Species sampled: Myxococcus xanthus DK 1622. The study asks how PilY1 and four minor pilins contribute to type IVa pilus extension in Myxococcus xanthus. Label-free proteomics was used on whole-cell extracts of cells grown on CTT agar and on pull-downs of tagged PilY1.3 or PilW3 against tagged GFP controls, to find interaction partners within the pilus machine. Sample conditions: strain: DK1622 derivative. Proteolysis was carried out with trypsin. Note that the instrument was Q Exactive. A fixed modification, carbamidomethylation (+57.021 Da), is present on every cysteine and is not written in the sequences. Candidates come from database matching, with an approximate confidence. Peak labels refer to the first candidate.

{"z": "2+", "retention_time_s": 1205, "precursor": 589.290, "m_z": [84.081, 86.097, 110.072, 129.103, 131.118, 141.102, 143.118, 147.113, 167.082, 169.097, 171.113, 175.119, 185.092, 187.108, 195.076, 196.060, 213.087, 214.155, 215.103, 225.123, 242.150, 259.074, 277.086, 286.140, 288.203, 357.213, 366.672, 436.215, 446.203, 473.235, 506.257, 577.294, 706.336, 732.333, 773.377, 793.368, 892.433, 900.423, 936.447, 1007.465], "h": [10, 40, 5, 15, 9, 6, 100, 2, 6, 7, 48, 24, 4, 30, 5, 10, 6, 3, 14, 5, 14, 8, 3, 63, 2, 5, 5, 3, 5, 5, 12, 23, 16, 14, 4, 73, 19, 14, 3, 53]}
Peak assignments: 143.118: a2, 793.368: y7, 286.140: b3, 1007.465: y9, 171.113: b2, 187.108: internal VS, 175.119: y1, 577.294: y5, 892.433: y8, 706.336: y6, 215.103: internal VD, 506.257: y4, 169.097: internal VS-H2O
Peptide candidates: {"AVDVSEATTER": 0.99}
Mods: none; Formula: C47H80N14O21; Backbone bonds with an ion: 7 of 10; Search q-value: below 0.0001; Protein match: GYF domain-containing protein (MXAN_2752, Q1D8Q4); Position in protein: 196-206; Taxon: Myxococcus xanthus